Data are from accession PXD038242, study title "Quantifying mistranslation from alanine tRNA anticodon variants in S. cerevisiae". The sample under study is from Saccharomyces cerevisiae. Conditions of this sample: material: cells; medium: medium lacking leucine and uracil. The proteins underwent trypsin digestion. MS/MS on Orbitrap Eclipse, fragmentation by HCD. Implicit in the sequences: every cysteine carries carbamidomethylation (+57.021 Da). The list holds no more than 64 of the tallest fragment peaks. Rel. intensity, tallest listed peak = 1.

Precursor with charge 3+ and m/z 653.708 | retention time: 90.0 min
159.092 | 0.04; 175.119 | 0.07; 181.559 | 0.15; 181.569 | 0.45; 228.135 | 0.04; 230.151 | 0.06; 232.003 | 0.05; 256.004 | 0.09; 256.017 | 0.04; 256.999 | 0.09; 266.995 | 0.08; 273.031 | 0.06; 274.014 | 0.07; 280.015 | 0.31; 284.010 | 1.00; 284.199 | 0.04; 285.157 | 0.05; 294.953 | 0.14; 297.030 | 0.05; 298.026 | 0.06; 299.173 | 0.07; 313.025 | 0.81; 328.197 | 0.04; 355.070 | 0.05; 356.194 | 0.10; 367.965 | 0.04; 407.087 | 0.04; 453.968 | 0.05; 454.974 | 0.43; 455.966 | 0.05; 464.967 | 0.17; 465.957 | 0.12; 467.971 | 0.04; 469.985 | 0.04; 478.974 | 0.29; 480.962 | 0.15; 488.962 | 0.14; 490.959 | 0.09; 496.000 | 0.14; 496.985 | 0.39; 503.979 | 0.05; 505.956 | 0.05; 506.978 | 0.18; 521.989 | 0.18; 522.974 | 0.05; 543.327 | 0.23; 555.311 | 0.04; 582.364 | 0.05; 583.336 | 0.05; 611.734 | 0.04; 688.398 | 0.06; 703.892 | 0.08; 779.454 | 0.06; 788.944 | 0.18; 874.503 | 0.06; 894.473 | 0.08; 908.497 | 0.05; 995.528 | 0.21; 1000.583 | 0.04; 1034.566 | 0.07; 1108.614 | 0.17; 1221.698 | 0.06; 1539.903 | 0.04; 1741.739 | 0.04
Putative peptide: (ac)-GIK(ac)GLNAIISEHVPSAIR
Estimated confidence: 0.90
Runners-up: n/a
Monoisotopic mass: 1958.0949 Da; Bond coverage: 9 of 17; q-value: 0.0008; Protein: Flap endonuclease 1 (RAD27, P26793); Protein positions: 2-19; Organism: Saccharomyces cerevisiae; Observed mass: 1958.102 Da; Order not fixed by the main ion series: G1-K3, G4-L5, N6-A7, H12-V13, P14-I17
Peak labels: 175.12: y1+, 543.33: y5+, 779.45: y7+, 908.50: y8+, 995.53: y9+, 1108.61: y10+, 1221.70: y11+, 703.89: y13++, 788.94: y15++